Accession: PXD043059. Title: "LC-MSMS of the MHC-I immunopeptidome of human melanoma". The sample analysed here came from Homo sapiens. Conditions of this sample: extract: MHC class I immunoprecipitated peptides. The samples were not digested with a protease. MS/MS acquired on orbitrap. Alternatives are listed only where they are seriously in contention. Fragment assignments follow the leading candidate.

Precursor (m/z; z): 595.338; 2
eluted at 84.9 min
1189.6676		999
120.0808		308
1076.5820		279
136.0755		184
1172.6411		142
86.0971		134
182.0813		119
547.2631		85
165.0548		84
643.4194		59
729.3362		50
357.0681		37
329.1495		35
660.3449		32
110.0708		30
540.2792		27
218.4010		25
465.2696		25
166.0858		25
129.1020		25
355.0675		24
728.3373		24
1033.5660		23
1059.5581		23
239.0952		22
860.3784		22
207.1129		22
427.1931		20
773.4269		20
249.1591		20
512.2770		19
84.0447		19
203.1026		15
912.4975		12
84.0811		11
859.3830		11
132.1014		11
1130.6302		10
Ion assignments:
* 84.0447 = immonium E-H2O
* 86.0971 = immonium L/I
* 120.0808 = immonium F
* 132.1014 = y1
* 465.2696 = b7++
* 547.2631 = b4
* 643.4194 = y5
* 660.3449 = b5
* 773.4269 = b6
* 912.4975 = b7-NH3
* 1033.5660 = y8
* 1189.6676 = precursor
Suggested sequence: RFQDLIREL
ID confidence: 99%
Alternative assignments: none close
Chemical formula: C53H88N16O15 | Calculated mass: 1188.6615 Da | Explained intensity: 57% | Backbone bonds with an ion: 6 of 8 | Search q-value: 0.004 | Protein: Probable helicase with zinc finger domain (HELZ, P42694) | Protein positions: 1575-1583 | Taxon: Homo sapiens | Observed mass: 1188.661 Da | Residues the ladder does not order: F2-D4